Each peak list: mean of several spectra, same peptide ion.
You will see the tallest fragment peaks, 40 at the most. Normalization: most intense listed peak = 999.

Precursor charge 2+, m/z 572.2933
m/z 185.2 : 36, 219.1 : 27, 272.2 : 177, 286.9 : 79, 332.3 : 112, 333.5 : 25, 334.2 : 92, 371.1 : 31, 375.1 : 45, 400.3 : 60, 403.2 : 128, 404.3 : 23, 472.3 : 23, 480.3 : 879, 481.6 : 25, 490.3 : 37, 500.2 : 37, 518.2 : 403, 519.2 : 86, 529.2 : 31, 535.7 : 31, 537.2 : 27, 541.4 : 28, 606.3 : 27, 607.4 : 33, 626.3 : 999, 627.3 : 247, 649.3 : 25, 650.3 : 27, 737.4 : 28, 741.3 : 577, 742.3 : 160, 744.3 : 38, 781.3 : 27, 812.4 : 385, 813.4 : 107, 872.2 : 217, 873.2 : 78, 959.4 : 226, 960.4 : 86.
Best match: ALFADPEQPR
Match confidence: 99%
Also possible: none in contention
Modifications: none
Intensity explained: 85%
Bonds covered: 7 of 9
Source protein: L-cystine transport system ATP-binding protein TcyN (tcyN, P37774)
Location: 230-239
Species: Escherichia coli
Order not shown by the fragments: A1-L2, P9-R10
Assignments:
m/z 185.2 : 36 = b2, 219.1 : 27 = unknown, 272.2 : 177 = y2, 286.9 : 79 = unknown, 332.3 : 112 = b3, 333.5 : 25 = unknown, 334.2 : 92 = unknown, 371.1 : 31 = y6 2+, 375.1 : 45 = unknown, 400.3 : 60 = y3, 403.2 : 128 = b4, 404.3 : 23 = b4 13C, 472.3 : 23 = unknown, 480.3 : 879 = y8 2+, 481.6 : 25 = unknown, 490.3 : 37 = a5, 500.2 : 37 = b5-H2O, 518.2 : 403 = b5, 519.2 : 86 = b5 13C, 529.2 : 31 = y4, 535.7 : 31 = unknown, 537.2 : 27 = unknown, 541.4 : 28 = unknown, 606.3 : 27 = unknown, 607.4 : 33 = unknown, 626.3 : 999 = y5, 627.3 : 247 = y5 13C, 649.3 : 25 = unknown, 650.3 : 27 = unknown, 737.4 : 28 = unknown, 741.3 : 577 = y6, 742.3 : 160 = y6 13C, 744.3 : 38 = b7, 781.3 : 27 = unknown, 812.4 : 385 = y7, 813.4 : 107 = y7 13C, 872.2 : 217 = unknown, 873.2 : 78 = unknown, 959.4 : 226 = y8, 960.4 : 86 = y8 13C.

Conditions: The sample analysed here came from Escherichia coli. For these spectra the fragmentation method was CID. Fragment m/z values are accurate only to about 0.5.